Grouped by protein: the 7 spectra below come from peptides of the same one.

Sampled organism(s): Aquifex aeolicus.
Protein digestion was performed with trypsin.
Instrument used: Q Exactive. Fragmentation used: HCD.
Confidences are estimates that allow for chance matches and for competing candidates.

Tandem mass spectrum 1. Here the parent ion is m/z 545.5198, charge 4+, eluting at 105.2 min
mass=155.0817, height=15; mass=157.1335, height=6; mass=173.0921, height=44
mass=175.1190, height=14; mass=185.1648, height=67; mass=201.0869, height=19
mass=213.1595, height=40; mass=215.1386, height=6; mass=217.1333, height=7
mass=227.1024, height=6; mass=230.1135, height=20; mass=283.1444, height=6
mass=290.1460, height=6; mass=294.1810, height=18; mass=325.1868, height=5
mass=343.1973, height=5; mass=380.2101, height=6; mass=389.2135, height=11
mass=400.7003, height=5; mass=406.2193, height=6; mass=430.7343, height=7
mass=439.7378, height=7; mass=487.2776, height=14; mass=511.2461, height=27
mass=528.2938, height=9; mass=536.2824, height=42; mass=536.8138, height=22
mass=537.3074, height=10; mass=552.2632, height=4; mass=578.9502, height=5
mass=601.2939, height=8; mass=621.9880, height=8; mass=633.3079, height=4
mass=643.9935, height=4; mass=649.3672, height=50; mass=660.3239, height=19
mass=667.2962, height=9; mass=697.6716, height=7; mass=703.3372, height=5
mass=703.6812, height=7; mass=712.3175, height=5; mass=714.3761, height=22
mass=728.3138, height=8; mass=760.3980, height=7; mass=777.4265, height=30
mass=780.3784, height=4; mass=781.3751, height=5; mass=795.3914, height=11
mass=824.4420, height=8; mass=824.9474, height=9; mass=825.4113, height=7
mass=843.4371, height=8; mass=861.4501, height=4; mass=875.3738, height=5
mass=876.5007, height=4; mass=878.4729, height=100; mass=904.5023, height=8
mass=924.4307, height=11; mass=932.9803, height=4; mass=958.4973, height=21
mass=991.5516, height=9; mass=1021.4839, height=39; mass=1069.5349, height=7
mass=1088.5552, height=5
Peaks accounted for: 294.18 y2+, 552.26 y4+, 667.30 y5+, 795.39 y6+, 924.43 y7+, 1021.48 y8+, 511.25 y8++, 633.31 y10++, 824.44 y13++, 621.99 y15+++, 660.32 y16+++, 703.34 y17+++, 201.09 b2+, 173.09 a2+, 728.31 int(PEKDEE), 824.95 y13++ iso1
Ranking: {"AEDSELRIPFPEKDEEFK": "confident"}
Probably co-isolated: VLTQLFVDR, 2+, precursor 545.82. Ions: 175.12 y1+, 213.16 b2+, 290.15 y2+, 389.21 y3+, 536.28 y4+, 649.37 y5+, 777.43 y6+, 878.47 y7+, 991.55 y8+

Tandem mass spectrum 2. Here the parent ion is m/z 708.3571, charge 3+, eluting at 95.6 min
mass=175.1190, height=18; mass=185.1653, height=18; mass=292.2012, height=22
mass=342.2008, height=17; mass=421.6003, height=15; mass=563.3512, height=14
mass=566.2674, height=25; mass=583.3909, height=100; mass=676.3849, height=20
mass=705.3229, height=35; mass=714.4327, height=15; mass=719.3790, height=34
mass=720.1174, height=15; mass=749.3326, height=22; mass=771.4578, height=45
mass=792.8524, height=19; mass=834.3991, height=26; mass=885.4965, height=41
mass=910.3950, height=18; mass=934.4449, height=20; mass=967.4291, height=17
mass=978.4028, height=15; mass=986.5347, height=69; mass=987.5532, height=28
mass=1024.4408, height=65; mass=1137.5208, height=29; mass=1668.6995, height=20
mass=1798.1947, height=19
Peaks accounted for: 175.12 y1+, 583.39 y5+, 292.20 y5++, 714.43 y6+, 771.46 y7+, 885.50 y8+, 986.53 y9+, 566.27 b5+, 910.40 b9+, 967.43 b10+, 1024.44 b11+, 1137.52 b12+, 705.32 b15++
Ranking: {"HSNNLGGTEGGITNGMPIVVR": "confident"}

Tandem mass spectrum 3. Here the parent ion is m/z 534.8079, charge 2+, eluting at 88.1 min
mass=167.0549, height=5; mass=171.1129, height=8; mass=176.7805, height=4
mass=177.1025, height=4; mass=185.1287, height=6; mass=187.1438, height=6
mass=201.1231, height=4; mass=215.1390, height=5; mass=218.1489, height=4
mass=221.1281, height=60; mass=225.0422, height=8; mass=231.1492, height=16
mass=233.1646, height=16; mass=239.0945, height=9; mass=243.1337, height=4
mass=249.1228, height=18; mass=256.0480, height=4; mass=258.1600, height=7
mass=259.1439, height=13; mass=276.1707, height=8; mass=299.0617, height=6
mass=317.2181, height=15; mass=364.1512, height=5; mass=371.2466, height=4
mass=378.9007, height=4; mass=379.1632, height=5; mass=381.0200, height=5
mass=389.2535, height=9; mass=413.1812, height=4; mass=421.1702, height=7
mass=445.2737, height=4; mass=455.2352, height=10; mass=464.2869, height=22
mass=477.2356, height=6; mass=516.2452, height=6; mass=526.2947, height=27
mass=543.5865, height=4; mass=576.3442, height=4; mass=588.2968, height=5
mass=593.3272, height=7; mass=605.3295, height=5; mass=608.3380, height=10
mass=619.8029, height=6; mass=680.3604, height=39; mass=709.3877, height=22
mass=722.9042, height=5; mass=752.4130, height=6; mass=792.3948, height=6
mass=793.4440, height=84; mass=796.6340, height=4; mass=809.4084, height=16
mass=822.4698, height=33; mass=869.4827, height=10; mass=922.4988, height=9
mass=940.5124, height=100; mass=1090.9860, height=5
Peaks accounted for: 317.22 y3+, 464.29 y4+, 593.33 y5+, 680.36 y6+, 793.44 y7+, 940.51 y8+, 276.17 b2+, 389.25 b3+, 605.33 b5+, 809.41 b7+, 922.50 b8+, 258.16 b2-H2O+, 259.14 b2-NH3+, 371.25 b3-H2O+, 588.30 b5-NH3+, 792.39 b7-NH3+, 526.29 parent-NH3++, 171.11 int(GI), 201.12 int(LS), 364.15 int(SEF), 421.17 int(SEFG), 477.24 int(FLSE)
Ranking: {"KFLSEFGIK": "confident"}
Probably co-isolated: TFITYNLAK, 2+, precursor 535.80. Ions: 218.15 y2+, 249.12 b2+, 445.27 y4+, 608.34 y5+, 709.39 y6+, 822.47 y7+

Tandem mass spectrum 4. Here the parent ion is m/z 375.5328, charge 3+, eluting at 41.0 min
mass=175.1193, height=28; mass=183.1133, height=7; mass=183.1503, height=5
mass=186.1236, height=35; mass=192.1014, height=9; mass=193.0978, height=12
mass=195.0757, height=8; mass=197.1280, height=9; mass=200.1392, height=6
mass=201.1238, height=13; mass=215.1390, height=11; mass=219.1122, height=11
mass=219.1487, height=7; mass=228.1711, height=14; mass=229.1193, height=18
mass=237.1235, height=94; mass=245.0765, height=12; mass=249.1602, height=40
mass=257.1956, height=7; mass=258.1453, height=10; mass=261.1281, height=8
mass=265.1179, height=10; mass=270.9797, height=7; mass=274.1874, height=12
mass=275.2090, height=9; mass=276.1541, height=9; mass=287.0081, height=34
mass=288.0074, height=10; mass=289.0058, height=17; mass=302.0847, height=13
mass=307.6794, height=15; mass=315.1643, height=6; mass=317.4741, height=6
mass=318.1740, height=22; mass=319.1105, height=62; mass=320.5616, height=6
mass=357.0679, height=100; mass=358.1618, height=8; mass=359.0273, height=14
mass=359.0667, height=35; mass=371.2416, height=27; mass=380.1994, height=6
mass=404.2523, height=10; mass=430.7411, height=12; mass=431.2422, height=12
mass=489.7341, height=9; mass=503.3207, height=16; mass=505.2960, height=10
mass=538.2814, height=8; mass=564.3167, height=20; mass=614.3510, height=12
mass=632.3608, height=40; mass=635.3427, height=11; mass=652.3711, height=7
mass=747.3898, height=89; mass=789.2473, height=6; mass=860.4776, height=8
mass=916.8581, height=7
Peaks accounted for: 276.15 y2+, 404.25 y3+, 503.32 y4+, 632.36 y5+, 747.39 y6+, 860.48 y7+, 430.74 y7++, 265.12 b2+, 489.73 b8++, 258.15 y2-H2O+, 614.35 y5-H2O+, 307.68 y5-H2O++, 237.12 a2+, 358.16 int(IDE), 431.24 y7++ iso1
Ranking: {"TYIDEVKEK": "confident"}

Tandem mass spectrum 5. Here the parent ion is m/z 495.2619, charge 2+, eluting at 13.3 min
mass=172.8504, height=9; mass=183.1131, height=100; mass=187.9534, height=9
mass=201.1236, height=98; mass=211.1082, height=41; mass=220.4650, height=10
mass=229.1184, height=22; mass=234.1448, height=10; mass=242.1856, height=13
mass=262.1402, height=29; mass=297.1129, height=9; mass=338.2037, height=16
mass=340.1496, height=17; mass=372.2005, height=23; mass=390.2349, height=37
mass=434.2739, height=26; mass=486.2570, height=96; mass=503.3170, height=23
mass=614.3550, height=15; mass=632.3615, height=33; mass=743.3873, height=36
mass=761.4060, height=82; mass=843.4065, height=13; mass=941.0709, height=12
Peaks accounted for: 262.14 y2+, 390.23 y3+, 503.32 y4+, 632.36 y5+, 761.41 y6+, 229.12 b2+, 843.41 b7+, 614.36 y5-H2O+, 743.39 y6-H2O+, 372.20 y6-H2O++, 211.11 b2-H2O+, 340.15 b3-H2O+, 201.12 a2+, 486.26 parent-H2O++, 242.19 int(LK)
Ranking: {"EVEELKDK": "confident"}

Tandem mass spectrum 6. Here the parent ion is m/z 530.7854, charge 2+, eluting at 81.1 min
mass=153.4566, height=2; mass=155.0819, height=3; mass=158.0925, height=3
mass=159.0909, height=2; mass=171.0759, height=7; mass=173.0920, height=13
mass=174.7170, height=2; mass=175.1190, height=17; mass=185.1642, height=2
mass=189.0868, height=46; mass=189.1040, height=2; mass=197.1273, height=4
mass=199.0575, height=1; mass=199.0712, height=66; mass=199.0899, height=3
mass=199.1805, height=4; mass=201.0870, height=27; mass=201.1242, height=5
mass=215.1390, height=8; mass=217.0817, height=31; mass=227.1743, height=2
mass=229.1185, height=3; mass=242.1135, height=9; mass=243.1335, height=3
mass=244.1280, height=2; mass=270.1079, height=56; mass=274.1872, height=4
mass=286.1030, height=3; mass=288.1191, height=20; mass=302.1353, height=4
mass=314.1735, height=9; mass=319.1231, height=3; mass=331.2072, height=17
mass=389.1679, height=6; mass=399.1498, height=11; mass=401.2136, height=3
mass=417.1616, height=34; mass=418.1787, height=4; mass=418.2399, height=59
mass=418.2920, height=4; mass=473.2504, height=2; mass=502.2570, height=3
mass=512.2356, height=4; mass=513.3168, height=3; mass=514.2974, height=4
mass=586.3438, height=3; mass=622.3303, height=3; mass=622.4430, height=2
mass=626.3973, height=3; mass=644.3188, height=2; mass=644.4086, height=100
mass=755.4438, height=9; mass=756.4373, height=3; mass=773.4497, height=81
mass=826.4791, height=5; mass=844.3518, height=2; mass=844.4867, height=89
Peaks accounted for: 175.12 y1+, 274.19 y2+, 331.21 y3+, 418.24 y4+, 644.41 y6+, 773.45 y7+, 844.49 y8+, 217.08 b2+, 288.12 b3+, 417.16 b4+, 158.09 y1-NH3+, 401.21 y4-NH3+, 513.32 y5-H2O+, 514.30 y5-NH3+, 626.40 y6-H2O+, 755.44 y7-H2O+, 826.48 y8-H2O+, 199.07 b2-H2O+, 270.11 b3-H2O+, 399.15 b4-H2O+, 512.24 b5-H2O+, 189.09 a2+, 389.17 a4+, 155.08 int(TA-H2O), 173.09 int(TA), 199.18 int(IL-CO), 201.09 int(AE), 201.12 int(LS), 215.14 int(EI-CO), 227.17 int(IL), 243.13 int(EI), 244.13 int(SGV), 302.14 int(TAE), 314.17 int(AEI)
Ranking: {"DTAEILSGVR": "confident"}

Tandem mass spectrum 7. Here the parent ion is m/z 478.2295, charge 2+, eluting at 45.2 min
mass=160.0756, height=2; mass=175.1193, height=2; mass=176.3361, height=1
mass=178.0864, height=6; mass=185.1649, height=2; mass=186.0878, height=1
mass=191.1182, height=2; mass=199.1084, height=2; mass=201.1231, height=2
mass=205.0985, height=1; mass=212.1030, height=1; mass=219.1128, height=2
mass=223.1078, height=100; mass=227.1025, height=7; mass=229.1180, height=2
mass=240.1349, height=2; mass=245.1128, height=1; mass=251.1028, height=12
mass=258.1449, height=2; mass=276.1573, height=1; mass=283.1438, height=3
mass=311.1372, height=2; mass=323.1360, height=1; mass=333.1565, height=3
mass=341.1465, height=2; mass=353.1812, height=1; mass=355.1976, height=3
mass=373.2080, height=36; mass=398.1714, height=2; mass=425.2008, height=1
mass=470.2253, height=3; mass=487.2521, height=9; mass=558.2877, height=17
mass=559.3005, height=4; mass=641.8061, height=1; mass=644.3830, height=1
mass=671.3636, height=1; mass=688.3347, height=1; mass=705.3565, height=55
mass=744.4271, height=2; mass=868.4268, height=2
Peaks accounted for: 276.16 y2+, 373.21 y3+, 487.25 y4+, 558.29 y5+, 705.36 y6+, 353.18 y6++, 868.43 y7+, 251.10 b2+, 398.17 b3+, 258.14 y2-H2O+, 355.20 y3-H2O+, 470.23 y4-NH3+, 688.33 y6-NH3+, 223.11 a2+, 186.09 int(AN), 191.12 int(FA-CO), 199.11 int(PE-CO), 212.10 int(NP), 219.11 int(FA), 227.10 int(PE), 283.14 int(YF-CO), 311.14 int(YF), 323.14 int(NPE-H2O), 333.16 int(FAN), 341.15 int(NPE)
Ranking: {"SYFANPEK": "confident"}

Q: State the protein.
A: Chorismate synthase (aroC, O66493).

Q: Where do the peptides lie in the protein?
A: DTAEILSGVR (59-68), KFLSEFGIK (151-159), EVEELKDK (171-178), SYFANPEK (179-186), AEDSELRIPFPEKDEEFK (194-211), TYIDEVKEK (212-220), HSNNLGGTEGGITNGMPIVVR (297-317).

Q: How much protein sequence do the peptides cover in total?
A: In residues: 83 of 398, or 21%.